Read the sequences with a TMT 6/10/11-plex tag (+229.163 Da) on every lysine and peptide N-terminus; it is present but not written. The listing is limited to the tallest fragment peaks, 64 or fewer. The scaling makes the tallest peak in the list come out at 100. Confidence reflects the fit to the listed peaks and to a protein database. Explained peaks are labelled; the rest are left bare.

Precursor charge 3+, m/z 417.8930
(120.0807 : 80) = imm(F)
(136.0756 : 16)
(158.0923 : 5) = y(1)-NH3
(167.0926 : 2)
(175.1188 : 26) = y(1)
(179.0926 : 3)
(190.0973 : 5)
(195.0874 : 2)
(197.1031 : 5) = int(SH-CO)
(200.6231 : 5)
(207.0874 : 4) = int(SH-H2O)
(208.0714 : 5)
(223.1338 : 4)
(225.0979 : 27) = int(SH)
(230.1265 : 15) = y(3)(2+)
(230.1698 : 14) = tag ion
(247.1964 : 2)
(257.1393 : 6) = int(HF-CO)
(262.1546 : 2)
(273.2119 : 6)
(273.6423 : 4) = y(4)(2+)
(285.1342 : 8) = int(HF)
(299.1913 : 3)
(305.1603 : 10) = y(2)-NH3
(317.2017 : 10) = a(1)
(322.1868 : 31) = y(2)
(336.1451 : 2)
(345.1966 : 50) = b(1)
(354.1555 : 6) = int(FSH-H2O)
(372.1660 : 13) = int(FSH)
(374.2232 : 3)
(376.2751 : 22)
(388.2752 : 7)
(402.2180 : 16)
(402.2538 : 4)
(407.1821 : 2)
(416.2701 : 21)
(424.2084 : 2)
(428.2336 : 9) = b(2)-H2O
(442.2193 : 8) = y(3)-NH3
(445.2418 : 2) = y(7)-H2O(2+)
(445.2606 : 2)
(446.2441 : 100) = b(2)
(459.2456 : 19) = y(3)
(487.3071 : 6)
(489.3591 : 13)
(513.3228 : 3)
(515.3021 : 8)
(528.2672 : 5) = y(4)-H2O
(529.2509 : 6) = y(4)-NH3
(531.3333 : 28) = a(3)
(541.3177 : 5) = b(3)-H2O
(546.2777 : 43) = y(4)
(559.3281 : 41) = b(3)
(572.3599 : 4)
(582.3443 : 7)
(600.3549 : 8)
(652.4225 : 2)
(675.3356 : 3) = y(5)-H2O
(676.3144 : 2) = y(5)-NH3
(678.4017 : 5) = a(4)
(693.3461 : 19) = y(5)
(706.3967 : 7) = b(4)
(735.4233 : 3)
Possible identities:
#1 DTLFSHFR (prob. 99%)
Elemental formula: C55[13C]4H87N14[15N]O15
Calculated monoisotopic mass: 1250.6611 Da
Error: -3.1 ppm
Explained intensity: 76%
Cleavages seen: 7 of 7
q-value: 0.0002
Measured neutral mass: 1250.657 Da
Order not fixed by the main ion series: none

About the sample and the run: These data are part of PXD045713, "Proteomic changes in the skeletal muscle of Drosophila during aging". The sample material stems from Drosophila melanogaster. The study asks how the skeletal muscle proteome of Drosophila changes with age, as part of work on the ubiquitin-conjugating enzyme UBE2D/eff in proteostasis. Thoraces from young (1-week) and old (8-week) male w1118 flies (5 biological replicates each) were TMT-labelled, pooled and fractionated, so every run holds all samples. The sample: run type: fraction series; strain: w1118; material: thorax (skeletal muscle), male; mixed conditions: age 1 week and 8 weeks; fraction: 2. Proteolysis: trypsin. Instrument: Orbitrap Fusion, HCD.